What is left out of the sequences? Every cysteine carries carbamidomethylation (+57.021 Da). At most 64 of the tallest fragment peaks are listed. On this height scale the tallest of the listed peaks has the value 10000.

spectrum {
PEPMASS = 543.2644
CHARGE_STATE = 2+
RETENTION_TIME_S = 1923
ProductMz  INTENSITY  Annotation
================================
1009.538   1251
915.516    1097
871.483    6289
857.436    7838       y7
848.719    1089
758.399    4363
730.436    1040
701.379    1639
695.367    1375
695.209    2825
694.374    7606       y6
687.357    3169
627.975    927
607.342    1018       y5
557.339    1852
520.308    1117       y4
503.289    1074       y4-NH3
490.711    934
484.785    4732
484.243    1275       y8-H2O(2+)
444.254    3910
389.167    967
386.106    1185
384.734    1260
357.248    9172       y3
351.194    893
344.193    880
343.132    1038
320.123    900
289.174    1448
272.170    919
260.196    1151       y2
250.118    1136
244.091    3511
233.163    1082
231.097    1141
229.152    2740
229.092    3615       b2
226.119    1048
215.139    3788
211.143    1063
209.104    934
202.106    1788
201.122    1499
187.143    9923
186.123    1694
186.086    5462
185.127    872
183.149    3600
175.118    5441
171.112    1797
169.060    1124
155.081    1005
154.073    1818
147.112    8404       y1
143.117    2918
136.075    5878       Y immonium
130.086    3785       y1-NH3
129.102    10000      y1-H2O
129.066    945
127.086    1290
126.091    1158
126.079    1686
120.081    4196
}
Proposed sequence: (carb)-GQYSSYPIK
Assignment confidence: high, 99%
Other contenders: none found
Molecular formula: C49H72N12O16
Theoretical neutral mass: 1084.5189 Da
Precursor mass error: -4.3 ppm
Explained intensity: 36%
Neutral mass: 1084.514 Da
Order taken from the database: G1-Q2

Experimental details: The sample was prepared from Homo sapiens. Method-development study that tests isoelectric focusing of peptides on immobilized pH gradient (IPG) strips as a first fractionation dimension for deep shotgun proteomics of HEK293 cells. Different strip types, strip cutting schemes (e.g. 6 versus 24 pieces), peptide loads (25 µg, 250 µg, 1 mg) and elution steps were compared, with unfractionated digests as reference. Proteolytic enzyme: trypsin. Fragmentation | HCD.